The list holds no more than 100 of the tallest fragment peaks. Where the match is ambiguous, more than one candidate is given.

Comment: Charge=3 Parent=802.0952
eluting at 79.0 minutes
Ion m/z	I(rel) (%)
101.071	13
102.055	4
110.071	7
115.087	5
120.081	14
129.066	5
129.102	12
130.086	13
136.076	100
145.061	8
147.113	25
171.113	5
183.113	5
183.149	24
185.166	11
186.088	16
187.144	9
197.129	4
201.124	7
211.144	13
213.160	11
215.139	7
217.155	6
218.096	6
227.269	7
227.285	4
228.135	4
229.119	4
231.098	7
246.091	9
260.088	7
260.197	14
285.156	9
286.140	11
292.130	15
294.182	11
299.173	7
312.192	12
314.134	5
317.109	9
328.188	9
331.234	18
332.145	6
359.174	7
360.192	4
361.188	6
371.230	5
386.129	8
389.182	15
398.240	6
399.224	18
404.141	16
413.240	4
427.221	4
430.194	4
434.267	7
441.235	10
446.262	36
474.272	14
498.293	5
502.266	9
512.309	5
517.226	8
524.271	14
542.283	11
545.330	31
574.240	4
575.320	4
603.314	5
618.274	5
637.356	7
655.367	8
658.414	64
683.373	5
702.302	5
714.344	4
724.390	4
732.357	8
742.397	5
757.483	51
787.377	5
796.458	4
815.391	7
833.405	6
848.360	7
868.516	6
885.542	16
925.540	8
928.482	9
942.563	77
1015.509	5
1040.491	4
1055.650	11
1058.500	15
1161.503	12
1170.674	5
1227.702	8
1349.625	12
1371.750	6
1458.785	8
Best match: AGYPITETLSGSGDLGQVLVDAIK (almost certain, 99%)
Modifications: none | Formula: C106H174N26O37 | Calculated monoisotopic mass: 2403.2533 Da | Intensity explained: 81% | Termini: one end was not made by the enzyme | Order not fixed by the main ion series: A1-G2, G11-S12
Peak identities:
- 147.113: y1
- 260.197: y2
- 331.234: y3
- 446.262: y4
- 545.330: y5
- 658.414: y6
- 757.483: y7
- 885.542: y8
- 942.563: y9
- 1055.650: y10
- 1170.674: y11
- 1227.702: y12
- 1371.750: y14
- 1458.785: y15
- 129.066: b2
- 292.130: b3
- 389.182: b4
- 502.266: b5
- 603.314: b6
- 732.357: b7
- 833.405: b8
- 1349.625: b14
- 129.102: y1-H2O
- 130.086: y1-NH3
- 868.516: y8-NH3
- 434.267: y8-H2O++
- 925.540: y9-NH3
- 714.344: b7-H2O
- 815.391: b8-H2O
- 928.482: b9-H2O
- 1015.509: b10-H2O
- 101.071: a2
- 361.188: a4
- 474.272: a5
- 575.320: a6
- 145.061: int. SG
- 171.113: int. LG
- 183.113: int. LS-H2O
- 183.149: int. PI-CO
- 185.166: int. VL-CO
- 186.088: int. GQ
- 187.144: int. IT-CO
- 197.129: int. IT-H2O
- 201.124: int. LS
- 211.144: int. PI
- 213.160: int. VL
- 215.139: int. IT
- 228.135: int. QV
- 229.119: int. DL
- 231.098: int. TE
- 260.088: int. SGD
- 285.156: int. GQV
- 286.140: int. GDL
- 294.182: int. PIT-H2O
- 299.173: int. LGQ
- 312.192: int. PIT
- 314.134: int. TET-H2O
- 317.109: int. GSGD
- 328.188: int. LVD
- 332.145: int. TET
- 398.240: int. LGQV
- 399.224: int. LVDA
- 441.235: int. PITE
- 542.283: int. PITET
- 655.367: int. PITETL
- 102.055: immonium E
- 136.076: immonium Y

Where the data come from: Digested with trypsin. Fragment ions were generated by HCD.